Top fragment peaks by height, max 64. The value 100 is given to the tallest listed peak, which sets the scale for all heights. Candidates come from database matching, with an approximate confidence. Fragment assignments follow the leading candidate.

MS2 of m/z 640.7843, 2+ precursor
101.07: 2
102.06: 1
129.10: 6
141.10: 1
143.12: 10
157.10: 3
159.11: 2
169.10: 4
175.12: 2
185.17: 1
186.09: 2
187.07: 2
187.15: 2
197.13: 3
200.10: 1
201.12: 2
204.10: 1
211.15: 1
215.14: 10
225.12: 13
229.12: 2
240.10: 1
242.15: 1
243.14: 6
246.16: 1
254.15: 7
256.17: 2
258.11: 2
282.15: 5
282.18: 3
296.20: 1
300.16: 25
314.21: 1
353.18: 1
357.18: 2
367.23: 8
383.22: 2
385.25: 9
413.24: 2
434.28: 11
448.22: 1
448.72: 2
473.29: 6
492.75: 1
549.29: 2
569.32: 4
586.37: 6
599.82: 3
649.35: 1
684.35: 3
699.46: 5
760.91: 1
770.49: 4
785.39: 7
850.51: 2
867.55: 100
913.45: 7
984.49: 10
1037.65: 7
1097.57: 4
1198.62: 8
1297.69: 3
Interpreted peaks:
m/z 101.07: imm. Q
m/z 102.06: imm. E
m/z 159.11: a2+
m/z 169.10: b2-H2O+
m/z 186.09: y2-H2O+
m/z 187.07: y2-NH3+
m/z 204.10: y2+
m/z 258.11: y3-NH3+
What it could be:
1) SVDEAMEMLAQG, 60%
2) another sequence or form, 40%
Measured neutral mass: 1279.554 Da
Likely also present: GVVEQLVTLAQTDSVHAR [z=3] - b2+ 157.10, y1+ 175.12, y2+ 246.16, b3+ 256.17, y3+ 383.22, y6+ 684.35, y7+ 785.39, y8+ 913.45, y9+ 984.49, y10+ 1097.57, y11+ 1198.62, y12+ 1297.69

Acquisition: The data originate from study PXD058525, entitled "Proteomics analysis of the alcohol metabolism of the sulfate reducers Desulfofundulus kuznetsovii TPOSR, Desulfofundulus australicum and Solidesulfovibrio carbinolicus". The sample: material: cells; genotype: wild type; treatment: electron donor: ethanol; dose: 20 mM; medium: sulfate basal medium with cobalt and vitamin B12; time: mid-exponential phase. The peptides result from digestion with trypsin. Instrument: Orbitrap Exploris 480; fragmentation: HCD.